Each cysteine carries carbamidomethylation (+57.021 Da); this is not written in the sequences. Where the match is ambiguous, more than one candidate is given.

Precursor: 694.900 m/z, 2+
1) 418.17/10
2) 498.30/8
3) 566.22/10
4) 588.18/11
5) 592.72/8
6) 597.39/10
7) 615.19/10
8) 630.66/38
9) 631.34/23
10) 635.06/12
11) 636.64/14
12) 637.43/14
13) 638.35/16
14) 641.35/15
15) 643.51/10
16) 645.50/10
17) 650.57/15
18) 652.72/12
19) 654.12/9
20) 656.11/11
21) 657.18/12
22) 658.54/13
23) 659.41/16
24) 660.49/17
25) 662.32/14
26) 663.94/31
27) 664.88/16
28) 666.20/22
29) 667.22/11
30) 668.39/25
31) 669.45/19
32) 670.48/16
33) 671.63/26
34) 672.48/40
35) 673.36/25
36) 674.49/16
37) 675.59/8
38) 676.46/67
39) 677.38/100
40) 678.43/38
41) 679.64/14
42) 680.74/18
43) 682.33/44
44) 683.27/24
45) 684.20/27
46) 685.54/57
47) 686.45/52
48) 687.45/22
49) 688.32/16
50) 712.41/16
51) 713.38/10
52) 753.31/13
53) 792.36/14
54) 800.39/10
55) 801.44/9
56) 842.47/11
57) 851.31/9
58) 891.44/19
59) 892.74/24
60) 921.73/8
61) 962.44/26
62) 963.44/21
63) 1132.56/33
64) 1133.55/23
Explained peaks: [(677.38, "y_5"), (792.36, "y_6"), (891.44, "y_7"), (962.44, "y_8"), (1132.56, "y_10"), (630.66, "y_11++"), (498.30, "b_5"), (597.39, "b_6"), (712.41, "b_7"), (685.54, "p-H2O++"), (678.43, "y_5 isotope"), (963.44, "y_8 isotope"), (1133.55, "y_10 isotope")]
Call: KKGIAVDYLPER, 99%
Modified residues: none; Formula: C63H105N17O18; Cleavages seen: 6 of 11; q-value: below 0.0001; Taxon: Mus musculus; Observed mass: 1387.785 Da

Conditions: The origin of the sample is Mus musculus. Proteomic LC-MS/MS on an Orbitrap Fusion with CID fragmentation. Sample details: material: pulmonary artery smooth muscle cells; treatment: hypoxia. Peptides were generated by digestion with trypsin. For these measurements the instrument was Orbitrap Fusion ETD. Fragment tolerance: 0.5 m/z.